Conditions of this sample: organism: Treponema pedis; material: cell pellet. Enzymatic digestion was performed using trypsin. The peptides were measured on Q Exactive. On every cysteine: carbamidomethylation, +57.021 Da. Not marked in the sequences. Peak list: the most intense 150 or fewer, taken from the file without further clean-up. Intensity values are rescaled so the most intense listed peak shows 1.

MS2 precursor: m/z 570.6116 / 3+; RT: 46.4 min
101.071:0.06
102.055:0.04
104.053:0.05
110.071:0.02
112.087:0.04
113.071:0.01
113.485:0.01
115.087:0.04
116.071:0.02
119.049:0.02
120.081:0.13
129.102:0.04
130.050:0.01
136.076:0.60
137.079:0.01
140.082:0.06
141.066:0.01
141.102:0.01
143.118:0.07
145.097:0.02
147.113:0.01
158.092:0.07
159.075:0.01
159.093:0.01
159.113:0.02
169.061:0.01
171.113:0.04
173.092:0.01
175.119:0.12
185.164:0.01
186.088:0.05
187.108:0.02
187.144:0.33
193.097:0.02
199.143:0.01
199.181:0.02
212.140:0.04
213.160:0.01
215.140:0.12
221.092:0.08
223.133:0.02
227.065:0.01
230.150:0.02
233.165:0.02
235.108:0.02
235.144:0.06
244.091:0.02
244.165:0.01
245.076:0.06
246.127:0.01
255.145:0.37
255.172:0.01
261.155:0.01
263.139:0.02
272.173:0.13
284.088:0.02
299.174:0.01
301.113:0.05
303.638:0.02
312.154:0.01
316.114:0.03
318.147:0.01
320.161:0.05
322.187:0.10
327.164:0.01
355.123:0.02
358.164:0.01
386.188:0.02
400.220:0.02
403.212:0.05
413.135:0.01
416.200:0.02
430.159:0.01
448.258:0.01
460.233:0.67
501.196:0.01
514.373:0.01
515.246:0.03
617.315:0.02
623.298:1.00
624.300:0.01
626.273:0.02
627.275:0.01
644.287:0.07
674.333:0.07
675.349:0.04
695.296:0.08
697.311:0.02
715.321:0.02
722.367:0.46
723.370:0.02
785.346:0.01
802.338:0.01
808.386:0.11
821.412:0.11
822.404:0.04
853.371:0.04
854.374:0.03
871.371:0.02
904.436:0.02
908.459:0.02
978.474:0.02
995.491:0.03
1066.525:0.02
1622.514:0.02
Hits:
1. TLGQDEASSVVYGMPR - confident, 99%
Elemental formula: C72H116N20O26S; Monoisotopic mass: 1708.8090 Da; Bonds covered: 12 of 15; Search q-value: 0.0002; Protein match: Protein-glutamate methylesterase/protein-glutamine glutaminase (cheB, S5ZZZ7); Position in protein: 336-351; Order taken from the database: T1-L2, G3-Q4, S9-V10
Peak labels: [(175.119, "y1"), (272.173, "y2"), (403.212, "y3"), (460.233, "y4"), (623.298, "y5"), (312.154, "y5++"), (722.367, "y6"), (908.459, "y8"), (995.491, "y9"), (1066.525, "y10"), (215.140, "b2"), (400.220, "b4"), (515.246, "b5"), (644.287, "b6"), (715.321, "b7"), (158.092, "y1-NH3"), (255.145, "y2-NH3"), (386.188, "y3-NH3"), (303.638, "y5-NH3++"), (978.474, "y9-NH3"), (626.273, "b6-H2O"), (697.311, "b7-H2O"), (871.371, "b9-H2O"), (187.144, "a2"), (244.165, "a3"), (141.066, "int(AS-H2O)"), (143.118, "int(LG-CO)"), (159.075, "int(AS)"), (159.113, "int(SV-CO)"), (171.113, "int(LG)"), (186.088, "int(GQ)"), (187.108, "int(SV)"), (193.097, "int(YG-CO)"), (199.143, "int(VV)"), (221.092, "int(YG)"), (227.065, "int(DE-H2O)"), (235.144, "int(VY-CO)"), (244.091, "int(QD)"), (245.076, "int(DE)"), (263.139, "int(VY)"), (299.174, "int(LGQ)"), (301.113, "int(GQD)"), (316.114, "int(DEA)"), (320.161, "int(VYG)"), (430.159, "int(GQDE)"), (101.071, "immonium Q"), (102.055, "immonium E"), (104.053, "immonium M"), (112.087, "immonium R-NH3"), (136.076, "immonium Y"), (137.079, "immonium Y iso1"), (624.300, "y5 iso1"), (627.275, "b6-H2O iso1"), (723.370, "y6 iso1")]